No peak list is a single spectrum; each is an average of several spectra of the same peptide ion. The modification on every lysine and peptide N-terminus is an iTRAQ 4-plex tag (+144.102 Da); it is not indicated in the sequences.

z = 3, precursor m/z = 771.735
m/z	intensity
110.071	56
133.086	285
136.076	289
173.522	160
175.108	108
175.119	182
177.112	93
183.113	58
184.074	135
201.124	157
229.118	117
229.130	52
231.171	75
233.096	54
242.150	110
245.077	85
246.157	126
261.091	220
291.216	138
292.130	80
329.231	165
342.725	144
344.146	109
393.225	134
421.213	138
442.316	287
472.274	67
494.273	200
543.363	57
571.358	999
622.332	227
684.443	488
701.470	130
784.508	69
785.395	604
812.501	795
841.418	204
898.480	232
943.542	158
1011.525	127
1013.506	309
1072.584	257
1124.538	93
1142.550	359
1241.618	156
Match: ALLELQMEVEDIYQTFAR, 99%
Molecular formula: C101[13C]3H165N24[15N]O32S
Monoisotopic mass: 2312.1844 Da
Peak annotations:
136.076  imm Y
175.119  y1
201.124  int(EV-CO)
229.118  int(EV)
229.130  y2-NH3
233.096  int(ME-CO)
242.150  int(LQ)
245.077  int(ED)
246.157  y2
261.091  int(ME)
292.130  int(YQ)
329.231  b2
344.146  int(VED)
393.225  y3
442.316  b3
494.273  y4
543.363  a4
571.358  b4
622.332  y5
684.443  b5
784.508  a6
785.395  y6
812.501  b6
898.480  y7
943.542  b7
1013.506  y8
1072.584  b8
1124.538  y9-H2O
1142.550  y9
1241.618  y10

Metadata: The analysed material came from Plasmodium falciparum. Fragment ions were generated by HCD.